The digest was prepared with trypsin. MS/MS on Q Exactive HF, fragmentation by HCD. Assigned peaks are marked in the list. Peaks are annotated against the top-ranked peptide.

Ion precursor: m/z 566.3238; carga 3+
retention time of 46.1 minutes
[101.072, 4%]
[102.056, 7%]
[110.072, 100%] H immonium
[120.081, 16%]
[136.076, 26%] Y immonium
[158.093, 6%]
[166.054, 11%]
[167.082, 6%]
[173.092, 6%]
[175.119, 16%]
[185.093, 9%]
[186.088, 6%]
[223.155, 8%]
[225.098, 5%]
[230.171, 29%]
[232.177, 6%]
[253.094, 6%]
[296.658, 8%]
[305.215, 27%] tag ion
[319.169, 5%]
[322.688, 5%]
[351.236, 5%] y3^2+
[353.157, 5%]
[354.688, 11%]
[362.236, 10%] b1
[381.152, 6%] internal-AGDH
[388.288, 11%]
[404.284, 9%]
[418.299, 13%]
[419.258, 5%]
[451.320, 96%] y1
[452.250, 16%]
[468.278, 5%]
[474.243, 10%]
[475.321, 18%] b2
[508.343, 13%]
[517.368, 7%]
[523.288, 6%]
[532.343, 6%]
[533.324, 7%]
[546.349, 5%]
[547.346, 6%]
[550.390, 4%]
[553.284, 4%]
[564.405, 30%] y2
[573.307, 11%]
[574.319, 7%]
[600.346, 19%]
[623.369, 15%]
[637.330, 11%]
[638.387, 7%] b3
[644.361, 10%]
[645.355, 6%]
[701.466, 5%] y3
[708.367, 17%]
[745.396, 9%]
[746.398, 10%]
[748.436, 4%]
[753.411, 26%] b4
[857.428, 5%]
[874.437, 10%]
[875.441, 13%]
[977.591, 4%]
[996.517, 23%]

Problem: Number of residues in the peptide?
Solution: 10 amino acid residues.

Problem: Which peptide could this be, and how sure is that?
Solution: [TMTpro]-GLYDAGDHIK[TMTpro]
Est. probability: 99%